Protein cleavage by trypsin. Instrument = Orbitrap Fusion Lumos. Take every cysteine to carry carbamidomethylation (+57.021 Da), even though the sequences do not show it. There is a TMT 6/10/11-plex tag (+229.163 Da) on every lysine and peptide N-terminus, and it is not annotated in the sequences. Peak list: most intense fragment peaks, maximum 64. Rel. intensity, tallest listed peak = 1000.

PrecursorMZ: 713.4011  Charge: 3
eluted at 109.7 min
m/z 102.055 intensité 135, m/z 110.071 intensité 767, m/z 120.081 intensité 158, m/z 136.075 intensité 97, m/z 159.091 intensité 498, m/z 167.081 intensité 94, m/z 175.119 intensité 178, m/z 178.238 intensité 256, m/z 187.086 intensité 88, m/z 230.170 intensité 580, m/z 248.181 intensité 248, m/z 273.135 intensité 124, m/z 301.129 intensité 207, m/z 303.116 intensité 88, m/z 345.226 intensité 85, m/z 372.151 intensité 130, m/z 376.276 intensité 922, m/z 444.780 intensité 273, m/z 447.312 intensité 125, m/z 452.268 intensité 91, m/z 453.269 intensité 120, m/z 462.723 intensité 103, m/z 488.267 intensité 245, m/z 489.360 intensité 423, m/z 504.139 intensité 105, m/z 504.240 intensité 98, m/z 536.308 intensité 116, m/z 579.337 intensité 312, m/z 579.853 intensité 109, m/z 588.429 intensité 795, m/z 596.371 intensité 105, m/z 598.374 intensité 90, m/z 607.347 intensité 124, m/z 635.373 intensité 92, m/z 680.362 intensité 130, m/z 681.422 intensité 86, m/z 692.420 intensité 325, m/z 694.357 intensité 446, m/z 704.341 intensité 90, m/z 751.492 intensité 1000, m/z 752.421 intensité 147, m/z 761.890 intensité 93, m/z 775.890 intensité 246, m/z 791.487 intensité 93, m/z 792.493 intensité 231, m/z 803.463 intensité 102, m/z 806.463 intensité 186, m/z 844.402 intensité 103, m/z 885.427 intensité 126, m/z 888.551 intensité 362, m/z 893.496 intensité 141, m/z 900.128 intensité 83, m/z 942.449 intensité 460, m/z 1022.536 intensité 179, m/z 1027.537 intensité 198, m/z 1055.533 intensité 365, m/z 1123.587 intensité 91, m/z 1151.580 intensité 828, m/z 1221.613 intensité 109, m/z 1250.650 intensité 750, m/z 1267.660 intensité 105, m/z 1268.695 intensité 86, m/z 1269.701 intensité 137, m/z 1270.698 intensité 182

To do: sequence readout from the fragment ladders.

The uncharged mass of the precursor at m/z 713.4011 (3+) is 2137.181 Da.

y series, read from the C-terminus, beginning at water plus a proton (19.018):
y1 376.276: +357.258 = K(+229.16)
y2 489.360: +113.084 = L/I
y3 588.429: +99.069 = V
y4 751.492: +163.063 = Y
y5 888.551: +137.059 = H
From: last y ion; to: whole peptide (MH+); difference: 1249.64 = a gap that this step does not resolve

Stepping through the b ions from the N-terminus, beginning from a proton (1.007):
b? 579.337: +578.330 = a gap that this step does not resolve
b? 692.420: +113.083 = L/I
b? 806.463: +114.043 = N
b? 893.496: +87.033 = S
b? 1022.536: +129.040 = E
b? 1151.580: +129.044 = E
b? 1250.650: +99.070 = V

Sequence with mass gaps: {578.330}LNSEEVHYVLK. I and L are not distinguished.

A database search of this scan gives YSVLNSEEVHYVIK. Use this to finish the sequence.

[TMT6plex]-YSV weighs 578.327, for the gap of 578.330.
Calculated mass 2137.183 Da; observed 2137.181 Da.

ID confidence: confident, 99%
Peak assignments:
* 376.276 = y1
* 489.360 = y2
* 588.429 = y3
* 751.492 = y4
* 888.551 = y5
* 444.780 = y5++
* 579.337 = b3
* 692.420 = b4
* 806.463 = b5
* 893.496 = b6
* 1022.536 = b7
* 1151.580 = b8
* 1250.650 = b9
* 694.357 = b10++
* 775.890 = b11++
* 452.268 = a2
* 1123.587 = a8
* 273.135 = HY-CO internal
* 301.129 = HY internal
* 102.055 = Imm-E
* 110.071 = Imm-H
* 136.075 = Imm-Y
* 230.170 = cleaved tag